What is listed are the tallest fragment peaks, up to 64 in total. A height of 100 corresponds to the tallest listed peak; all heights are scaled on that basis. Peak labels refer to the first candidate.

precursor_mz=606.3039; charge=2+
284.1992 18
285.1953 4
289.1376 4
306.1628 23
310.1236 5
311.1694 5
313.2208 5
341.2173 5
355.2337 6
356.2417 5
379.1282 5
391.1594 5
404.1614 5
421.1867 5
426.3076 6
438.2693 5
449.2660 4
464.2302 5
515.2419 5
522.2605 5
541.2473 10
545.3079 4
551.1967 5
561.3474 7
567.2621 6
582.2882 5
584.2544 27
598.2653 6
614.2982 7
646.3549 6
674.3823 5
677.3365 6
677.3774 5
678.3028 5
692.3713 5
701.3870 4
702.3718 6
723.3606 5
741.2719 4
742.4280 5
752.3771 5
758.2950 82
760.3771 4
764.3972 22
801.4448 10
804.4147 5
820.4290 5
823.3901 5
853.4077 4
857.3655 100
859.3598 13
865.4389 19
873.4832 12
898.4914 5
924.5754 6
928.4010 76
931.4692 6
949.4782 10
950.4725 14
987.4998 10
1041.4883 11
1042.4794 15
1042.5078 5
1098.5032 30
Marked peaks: {"306.16": "y2", "421.19": "y3", "584.25": "y4", "758.30": "y5", "857.37": "y6", "928.40": "y7", "1041.49": "y8", "1098.50": "y9", "284.20": "b3", "355.23": "b4", "289.14": "y2-NH3", "404.16": "y3-NH3", "741.27": "y5-NH3", "541.25": "y9-NH3 2+", "341.22": "internal-GLAV"}
Best candidate: IGLAVC(+71.04)YDMR
How sure: confident
Could also be: none
PTMs: propionamide on C6; Formula: C52H86N14O15S2; Monoisotopic mass: 1210.5839 Da; Matched intensity: 55%; Bonds covered: 8 of 9; Precursor neutral mass: 1210.593 Da; Order not fixed by the main ion series: M9-R10

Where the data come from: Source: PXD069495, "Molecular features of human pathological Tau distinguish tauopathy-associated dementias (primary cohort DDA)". Sample origin: Homo sapiens. Experimental condition: material: cerebral cortex; clinical group: chronic traumatic encephalopathy; extract: sarkosyl-insoluble fraction. Proteolysis was carried out with trypsin. Instrument for these spectra: timsTOF Pro.